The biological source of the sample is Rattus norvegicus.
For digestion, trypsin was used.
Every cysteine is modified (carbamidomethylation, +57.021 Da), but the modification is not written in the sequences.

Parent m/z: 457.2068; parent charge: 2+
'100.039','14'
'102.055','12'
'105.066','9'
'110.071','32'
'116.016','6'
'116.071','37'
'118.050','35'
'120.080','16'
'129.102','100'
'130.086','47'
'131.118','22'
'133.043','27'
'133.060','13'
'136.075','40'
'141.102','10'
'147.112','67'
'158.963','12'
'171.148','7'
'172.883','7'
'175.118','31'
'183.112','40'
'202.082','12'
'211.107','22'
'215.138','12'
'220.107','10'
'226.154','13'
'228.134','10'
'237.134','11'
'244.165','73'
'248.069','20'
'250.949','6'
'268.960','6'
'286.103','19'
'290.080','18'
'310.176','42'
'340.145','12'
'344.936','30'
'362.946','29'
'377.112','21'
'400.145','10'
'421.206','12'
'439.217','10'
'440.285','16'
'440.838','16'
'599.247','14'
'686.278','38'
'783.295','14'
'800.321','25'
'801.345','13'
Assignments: {"102.055": "immonium E", "129.102": "y1-H2O", "130.086": "y1-NH3", "133.043": "immonium C(cam)", "136.075": "immonium Y", "147.112": "y1", "211.107": "b2-NH3", "228.134": "b2", "310.176": "y2", "377.112": "int. SCE", "421.206": "y3-H2O", "439.217": "y3", "599.247": "y4", "686.278": "y5", "783.295": "y6-NH3", "800.321": "y6"}
Candidate: LNSCEYK (confidence 99%)
Explained intensity: 45% | Bonds covered: 6 of 6 | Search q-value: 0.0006